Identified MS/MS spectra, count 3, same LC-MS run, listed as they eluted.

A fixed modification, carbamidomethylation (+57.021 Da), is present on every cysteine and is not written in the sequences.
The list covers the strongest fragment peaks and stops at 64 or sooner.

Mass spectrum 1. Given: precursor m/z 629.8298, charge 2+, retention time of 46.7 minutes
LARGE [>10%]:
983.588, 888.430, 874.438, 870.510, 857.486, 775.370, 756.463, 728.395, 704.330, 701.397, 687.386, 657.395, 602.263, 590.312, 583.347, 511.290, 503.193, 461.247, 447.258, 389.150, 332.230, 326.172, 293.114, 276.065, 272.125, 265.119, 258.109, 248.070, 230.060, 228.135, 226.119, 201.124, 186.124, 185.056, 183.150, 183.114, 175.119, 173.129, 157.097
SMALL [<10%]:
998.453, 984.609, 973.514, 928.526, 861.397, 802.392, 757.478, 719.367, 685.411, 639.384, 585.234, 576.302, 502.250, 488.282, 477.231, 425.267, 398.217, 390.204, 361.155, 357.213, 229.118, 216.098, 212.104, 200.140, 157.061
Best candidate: CDLNVPLDGKK (confidence 99%)
Elemental formula: C53H91N15O18S
Calculated mass: 1257.6387 Da
Bonds covered: 6 of 10
Fragment annotation:
248.070: a2
276.065: b2
326.172: internal PLD
332.230: y3
361.155: a3
389.150: b3
447.258: y4
503.193: b4
511.290: internal PLDGK
585.234: b5-NH3
602.263: b5
639.384: y6-H2O
657.395: y6
756.463: y7
870.510: y8
983.588: y9

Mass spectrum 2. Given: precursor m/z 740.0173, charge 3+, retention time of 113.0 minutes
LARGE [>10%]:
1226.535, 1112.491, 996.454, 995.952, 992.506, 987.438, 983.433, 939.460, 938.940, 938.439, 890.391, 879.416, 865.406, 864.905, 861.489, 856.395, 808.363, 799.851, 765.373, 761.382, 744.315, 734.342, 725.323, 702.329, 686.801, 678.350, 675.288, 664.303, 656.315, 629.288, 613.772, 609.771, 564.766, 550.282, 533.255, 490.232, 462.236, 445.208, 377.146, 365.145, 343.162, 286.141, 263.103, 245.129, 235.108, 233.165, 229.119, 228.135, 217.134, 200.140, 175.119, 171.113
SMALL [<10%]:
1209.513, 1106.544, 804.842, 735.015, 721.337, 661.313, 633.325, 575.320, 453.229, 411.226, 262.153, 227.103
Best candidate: GGLYFTKDDENVNSQPFMR (confidence 90%)
Elemental formula: C97H144N26O32S
Calculated mass: 2217.0161 Da
Bonds covered: 6 of 18
Fragment annotation:
175.119: y1
200.140: a3
228.135: b3
343.162: internal ENV
453.229: y3
490.232: b9-H2O 2+
533.255: y4-NH3
550.282: y4
661.313: y5-NH3
664.303: y16 3+
734.342: precursor-NH3 3+
765.373: y6
865.406: b8-NH3
879.416: y7
987.438: y16-NH3 2+
995.952: y16 2+
996.454: y16 2+ isotope

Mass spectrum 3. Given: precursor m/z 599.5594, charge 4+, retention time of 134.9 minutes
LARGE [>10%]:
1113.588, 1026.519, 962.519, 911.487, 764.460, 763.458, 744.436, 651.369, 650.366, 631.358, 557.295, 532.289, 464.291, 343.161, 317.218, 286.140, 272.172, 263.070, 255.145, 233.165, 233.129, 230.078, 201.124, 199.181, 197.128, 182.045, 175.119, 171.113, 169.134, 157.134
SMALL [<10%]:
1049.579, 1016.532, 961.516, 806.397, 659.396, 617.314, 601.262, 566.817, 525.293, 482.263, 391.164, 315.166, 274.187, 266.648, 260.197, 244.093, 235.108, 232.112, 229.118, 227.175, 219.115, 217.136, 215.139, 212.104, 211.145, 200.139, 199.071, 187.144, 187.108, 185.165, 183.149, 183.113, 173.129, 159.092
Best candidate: FDGALNVDVTEFQTNLVPYPR (confidence 90%)
Elemental formula: C109H163N27O34
Calculated mass: 2394.1856 Da
Bonds covered: 6 of 20
Fragment annotation:
175.119: y1
235.108: a2
244.093: internal DGA
255.145: y2-NH3
266.648: y4 2+
272.172: y2
391.164: b4
532.289: y4
601.262: b6-NH3
631.358: y5
744.436: y6

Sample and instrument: Protease used: trypsin. Which instrument? Q Exactive.